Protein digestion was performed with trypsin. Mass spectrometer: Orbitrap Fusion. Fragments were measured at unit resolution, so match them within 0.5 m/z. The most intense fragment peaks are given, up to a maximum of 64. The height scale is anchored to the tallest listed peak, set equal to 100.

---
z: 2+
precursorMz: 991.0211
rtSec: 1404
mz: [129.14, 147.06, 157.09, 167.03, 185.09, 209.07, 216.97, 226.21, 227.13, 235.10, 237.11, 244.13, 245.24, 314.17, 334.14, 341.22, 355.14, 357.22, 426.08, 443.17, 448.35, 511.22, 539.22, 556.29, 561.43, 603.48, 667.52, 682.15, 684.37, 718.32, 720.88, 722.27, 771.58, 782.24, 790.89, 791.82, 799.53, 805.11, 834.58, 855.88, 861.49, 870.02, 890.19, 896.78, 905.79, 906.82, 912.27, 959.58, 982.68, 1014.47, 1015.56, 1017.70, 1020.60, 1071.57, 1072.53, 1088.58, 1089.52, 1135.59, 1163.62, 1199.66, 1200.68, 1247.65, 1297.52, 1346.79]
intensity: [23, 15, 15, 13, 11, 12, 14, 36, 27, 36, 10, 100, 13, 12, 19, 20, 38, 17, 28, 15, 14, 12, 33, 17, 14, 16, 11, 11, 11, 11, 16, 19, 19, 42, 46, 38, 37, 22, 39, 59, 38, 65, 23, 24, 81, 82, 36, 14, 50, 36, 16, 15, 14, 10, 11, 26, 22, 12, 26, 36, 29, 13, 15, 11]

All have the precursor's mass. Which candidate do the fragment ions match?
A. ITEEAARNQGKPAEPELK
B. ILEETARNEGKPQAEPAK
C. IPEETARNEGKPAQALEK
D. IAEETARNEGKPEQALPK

D.

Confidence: 0.99
Fragment annotation: {"y1": 147.06, "y2": 244.13, "y3": 357.22, "y5": 556.29, "y7": 782.24, "y15^2+": 834.58, "b2": 185.09, "b3": 314.17, "b4": 443.17, "b7": 771.58, "b9": 1014.47, "b10": 1071.57, "b11": 1199.66, "y1-H2O": 129.14, "y2-H2O": 226.21, "b2-H2O": 167.03, "a2": 157.09, "b9 13C": 1015.56, "b11 13C": 1200.68}